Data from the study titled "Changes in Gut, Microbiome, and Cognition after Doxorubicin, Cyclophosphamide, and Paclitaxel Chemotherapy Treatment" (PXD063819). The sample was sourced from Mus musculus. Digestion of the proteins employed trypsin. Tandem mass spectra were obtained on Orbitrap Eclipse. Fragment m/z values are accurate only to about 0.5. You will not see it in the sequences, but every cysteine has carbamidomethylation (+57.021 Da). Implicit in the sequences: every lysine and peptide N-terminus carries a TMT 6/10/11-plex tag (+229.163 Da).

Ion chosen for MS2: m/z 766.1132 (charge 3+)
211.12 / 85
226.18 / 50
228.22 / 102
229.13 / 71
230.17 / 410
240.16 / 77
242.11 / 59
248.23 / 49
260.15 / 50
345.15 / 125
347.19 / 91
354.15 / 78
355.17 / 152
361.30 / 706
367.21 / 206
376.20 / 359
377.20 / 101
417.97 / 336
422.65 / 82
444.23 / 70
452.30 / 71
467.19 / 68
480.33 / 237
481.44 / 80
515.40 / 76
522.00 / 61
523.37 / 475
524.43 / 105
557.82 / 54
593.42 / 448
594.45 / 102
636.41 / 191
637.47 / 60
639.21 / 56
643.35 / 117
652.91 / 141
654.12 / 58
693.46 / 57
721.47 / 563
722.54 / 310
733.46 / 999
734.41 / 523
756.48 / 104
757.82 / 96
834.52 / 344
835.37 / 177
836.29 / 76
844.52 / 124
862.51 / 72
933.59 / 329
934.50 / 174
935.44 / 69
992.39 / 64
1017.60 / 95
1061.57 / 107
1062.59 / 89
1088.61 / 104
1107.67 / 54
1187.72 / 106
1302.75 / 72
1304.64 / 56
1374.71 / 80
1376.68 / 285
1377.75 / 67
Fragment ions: 376.20 = y(1) +K; 523.37 = y(2) +F; 636.41 = y(3) +L; 733.46 = y(4) +P; 1107.67 = y(7) +DMQ; 367.21 = b(1) +H; 480.33 = b(2) +L; 593.42 = b(3) +L; 721.47 = b(4) +Q; 361.30 = b(4)²⁺; 834.52 = b(5) +I; 417.97 = b(5)²⁺; 933.59 = b(6) +V; 1061.57 = b(7) +Q; 1304.64 = b(9) +QD; 652.91 = b(9)²⁺; 844.52 = y(5)-NH3; 452.30 = a(2); 693.46 = a(4); 377.20 = y(1) iso1; 481.44 = b(2) iso1; 524.43 = y(2) iso1; 594.45 = b(3) iso1; 637.47 = y(3) iso1; 722.54 = b(4) iso1; 734.41 = y(4) iso1; 835.37 = b(5) iso1; 934.50 = b(6) iso1; 1062.59 = b(7) iso1
First choice: HLLQIVQQDMQPLFK (0.99)
Modified residues: only the fixed ones
Chemical formula: C100[13C]8H176N24[15N]2O26S
Monoisotopic mass: 2295.3179 Da
Error: -0.1 ppm
From protein: Exocyst complex component 3-like protein 4 (Exoc3l4, Q6DIA2)
Organism: Mus musculus
Observed mass: 2295.318 Da
Order not fixed by the main ion series: M10-Q11